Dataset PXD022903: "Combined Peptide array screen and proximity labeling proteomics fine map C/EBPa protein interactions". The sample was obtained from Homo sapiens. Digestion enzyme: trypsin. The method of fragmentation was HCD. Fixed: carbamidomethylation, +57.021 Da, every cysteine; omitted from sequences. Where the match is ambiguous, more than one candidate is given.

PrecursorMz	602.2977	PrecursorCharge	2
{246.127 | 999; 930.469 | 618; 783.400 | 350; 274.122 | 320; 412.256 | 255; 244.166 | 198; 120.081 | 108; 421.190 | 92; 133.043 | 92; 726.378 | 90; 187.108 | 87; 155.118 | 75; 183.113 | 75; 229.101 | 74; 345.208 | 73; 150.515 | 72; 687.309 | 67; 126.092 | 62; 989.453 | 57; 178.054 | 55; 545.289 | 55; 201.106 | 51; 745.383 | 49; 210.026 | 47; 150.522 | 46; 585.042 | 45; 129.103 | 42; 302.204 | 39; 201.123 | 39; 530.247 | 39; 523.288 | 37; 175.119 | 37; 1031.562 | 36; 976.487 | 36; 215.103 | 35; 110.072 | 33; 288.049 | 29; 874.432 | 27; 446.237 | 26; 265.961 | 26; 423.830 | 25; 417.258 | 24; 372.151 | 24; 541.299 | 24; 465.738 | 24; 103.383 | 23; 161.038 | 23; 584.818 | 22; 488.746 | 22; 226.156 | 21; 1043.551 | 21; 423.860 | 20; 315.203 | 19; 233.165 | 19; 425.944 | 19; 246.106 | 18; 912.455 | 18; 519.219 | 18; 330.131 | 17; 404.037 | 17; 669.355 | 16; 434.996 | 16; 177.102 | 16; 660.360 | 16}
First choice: CLFGGQEPAPK
How sure: 99%
Modifications: only the fixed ones | Precursor mass error: +4.5 ppm | Explained intensity: 66% | Bonds covered: 9 of 10 | Measured neutral mass: 1202.581 Da | Residues whose order the peaks leave open: P10-K11
Marked peaks: 246.127: a2 | 930.469: y9 | 783.400: y8 | 274.122: b2 | 412.256: y4 | 244.166: y2 | 120.081: Imm-F | 421.190: b3 | 133.043: a1 | 726.378: y7 | 129.103: y1-H2O | 523.288: y5-H2O | 372.151: int GGQE | 541.299: y5 | 465.738: y9 2+ | 226.156: y2-H2O | 1043.551: y10 | 315.203: y3 | 912.455: y9-H2O | 669.355: y6
Likely co-fragmented peptide: DVDEGLEAAER (2+), giving 175.119: y1 | 215.103: b2 | 330.131: b3 | 446.237: y4 | 745.383: y7 | 874.432: y8 | 989.453: y9